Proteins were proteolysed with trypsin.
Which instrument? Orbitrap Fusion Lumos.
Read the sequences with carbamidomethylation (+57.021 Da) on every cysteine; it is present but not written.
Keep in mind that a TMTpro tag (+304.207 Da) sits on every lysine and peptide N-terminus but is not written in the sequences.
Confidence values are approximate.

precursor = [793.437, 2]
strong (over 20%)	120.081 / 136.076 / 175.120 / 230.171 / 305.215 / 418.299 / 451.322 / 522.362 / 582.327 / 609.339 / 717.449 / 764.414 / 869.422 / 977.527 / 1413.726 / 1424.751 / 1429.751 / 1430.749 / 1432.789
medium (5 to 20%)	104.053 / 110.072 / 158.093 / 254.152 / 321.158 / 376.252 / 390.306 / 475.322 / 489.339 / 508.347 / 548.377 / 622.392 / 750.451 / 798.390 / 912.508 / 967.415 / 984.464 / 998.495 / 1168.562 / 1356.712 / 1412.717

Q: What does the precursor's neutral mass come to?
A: The expression (m/z − 1.00728) × 2 evaluates to 1584.859 Da.

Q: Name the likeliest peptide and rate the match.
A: LALDMEISAYR
Reliability: confident, 99%

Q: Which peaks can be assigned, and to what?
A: 175.120 = y_1; 609.339 = y_5; 869.422 = y_7; 984.464 = y_8; 1168.562 = y_10; 418.299 = b_1; 489.339 = b_2; 717.449 = b_4; 977.527 = b_6; 158.093 = y_1-17; 321.158 = y_2-17; 967.415 = y_8-17; 390.306 = a_1; 104.053 = imm. M; 136.076 = imm. Y; 305.215 = cleaved tag

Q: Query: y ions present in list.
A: y1, y5, y7, y8 and y10.

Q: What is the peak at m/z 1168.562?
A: The identity of the m/z 1168.562 peak is y_10: the last 10 residues (ALDMEISAYR), charge 1+.